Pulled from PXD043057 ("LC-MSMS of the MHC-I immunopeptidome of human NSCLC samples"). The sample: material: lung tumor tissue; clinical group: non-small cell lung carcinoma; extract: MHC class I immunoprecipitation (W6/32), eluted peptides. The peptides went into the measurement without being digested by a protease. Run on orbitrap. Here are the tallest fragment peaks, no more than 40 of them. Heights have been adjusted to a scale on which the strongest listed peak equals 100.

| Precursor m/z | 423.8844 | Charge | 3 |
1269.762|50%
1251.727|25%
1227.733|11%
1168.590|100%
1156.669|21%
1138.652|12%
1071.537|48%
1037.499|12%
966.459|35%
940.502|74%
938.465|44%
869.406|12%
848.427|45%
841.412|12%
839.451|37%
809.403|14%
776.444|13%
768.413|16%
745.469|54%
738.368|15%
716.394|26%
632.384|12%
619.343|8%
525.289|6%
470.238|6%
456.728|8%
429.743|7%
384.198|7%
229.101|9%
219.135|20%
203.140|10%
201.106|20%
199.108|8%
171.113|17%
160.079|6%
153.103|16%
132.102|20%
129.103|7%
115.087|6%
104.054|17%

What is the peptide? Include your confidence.
TPMTAGSRQHAL (confident)

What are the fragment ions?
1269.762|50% unknown
1251.727|25% unknown
1227.733|11% unknown
1168.590|100% y11
1156.669|21% unknown
1138.652|12% unknown
1071.537|48% y10
1037.499|12% unknown
966.459|35% unknown
940.502|74% y9
938.465|44% unknown
869.406|12% unknown
848.427|45% unknown
841.412|12% unknown
839.451|37% y8
809.403|14% unknown
776.444|13% unknown
768.413|16% y7
745.469|54% unknown
738.368|15% unknown
716.394|26% unknown
632.384|12% unknown
619.343|8% unknown
525.289|6% unknown
470.238|6% unknown
456.728|8% unknown
429.743|7% unknown
384.198|7% unknown
229.101|9% internal-PM
219.135|20% unknown
203.140|10% y2
201.106|20% internal-PM-CO
199.108|8% b2
171.113|17% a2
160.079|6% unknown
153.103|16% unknown
132.102|20% y1
129.103|7% unknown
115.087|6% unknown
104.054|17% Imm-M

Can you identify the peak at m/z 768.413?
That's y7 at m/z 768.413, in other words the last 7 residues (GSRQHAL), charge 1+.

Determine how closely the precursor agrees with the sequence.
+1.4 ppm, based on a calculated m/z of 423.8838.

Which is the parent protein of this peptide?
Collagen alpha-1(XII) chain (COL12A1, Q99715), residues 369 to 380.

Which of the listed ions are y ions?
y1, y2, y7, y8, y9, y10 and y11.